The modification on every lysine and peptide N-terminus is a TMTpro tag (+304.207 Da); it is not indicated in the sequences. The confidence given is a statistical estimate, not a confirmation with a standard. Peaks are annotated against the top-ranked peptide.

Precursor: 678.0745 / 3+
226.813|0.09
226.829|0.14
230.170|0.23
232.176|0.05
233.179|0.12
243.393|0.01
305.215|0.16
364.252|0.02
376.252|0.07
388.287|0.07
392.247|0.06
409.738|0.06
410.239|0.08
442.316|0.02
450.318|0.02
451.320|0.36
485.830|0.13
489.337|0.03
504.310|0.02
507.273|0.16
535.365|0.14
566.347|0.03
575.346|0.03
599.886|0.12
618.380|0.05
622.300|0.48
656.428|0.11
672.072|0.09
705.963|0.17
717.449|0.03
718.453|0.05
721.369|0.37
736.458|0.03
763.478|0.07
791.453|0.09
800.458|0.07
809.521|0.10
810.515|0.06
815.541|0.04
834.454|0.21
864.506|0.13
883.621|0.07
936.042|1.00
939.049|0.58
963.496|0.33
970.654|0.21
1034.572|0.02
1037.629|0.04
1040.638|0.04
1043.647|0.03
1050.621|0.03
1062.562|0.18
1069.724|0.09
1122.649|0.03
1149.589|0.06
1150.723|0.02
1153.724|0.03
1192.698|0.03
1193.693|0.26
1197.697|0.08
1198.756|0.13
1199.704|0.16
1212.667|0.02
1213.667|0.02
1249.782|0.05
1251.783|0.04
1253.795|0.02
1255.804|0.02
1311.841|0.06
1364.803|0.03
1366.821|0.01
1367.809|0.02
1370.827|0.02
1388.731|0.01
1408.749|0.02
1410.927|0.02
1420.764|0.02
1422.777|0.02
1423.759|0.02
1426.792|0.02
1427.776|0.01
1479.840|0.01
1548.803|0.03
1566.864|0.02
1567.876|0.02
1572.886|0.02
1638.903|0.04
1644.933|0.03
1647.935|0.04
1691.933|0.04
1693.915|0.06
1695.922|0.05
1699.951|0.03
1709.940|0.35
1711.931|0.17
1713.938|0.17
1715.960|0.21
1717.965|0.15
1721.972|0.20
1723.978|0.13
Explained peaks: 622.300 is b(3), 721.369 is b(4), 451.320 is y(1), 963.496 is b(6), 970.654 is y(3), 834.454 is b(5), 1062.562 is b(7), 705.963 is y(7)²⁺, 305.215 is cleaved tag, 507.273 is b(2), 535.365 is y(4)²⁺, 1198.756 is y(5), 485.830 is y(3)²⁺, 599.886 is y(5)²⁺, 656.428 is y(6)²⁺, 1069.724 is y(4), 672.072 is parent-H2O³⁺, 791.453 is b(9)²⁺, 763.478 is y(8)²⁺, 883.621 is y(2), 392.247 is b(1), 1149.589 is b(8), 1311.841 is y(6), 442.316 is y(2)²⁺, 1034.572 is a(7), 364.252 is a(1), 1410.927 is y(7)
Proposed sequence: SDDVIEVSKK 0.99
Calculated monoisotopic mass: 2031.2034 Da; Bond coverage: 9 of 9; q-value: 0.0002; Neutral mass: 2031.202 Da; Residues the ladder does not order: none

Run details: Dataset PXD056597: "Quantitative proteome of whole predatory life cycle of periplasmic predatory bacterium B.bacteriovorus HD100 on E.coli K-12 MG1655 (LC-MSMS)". This sample is of Bdellovibrio bacteriovorus HD100 origin. Cleavage enzyme: trypsin. The mass spectrometer was Orbitrap Fusion Lumos.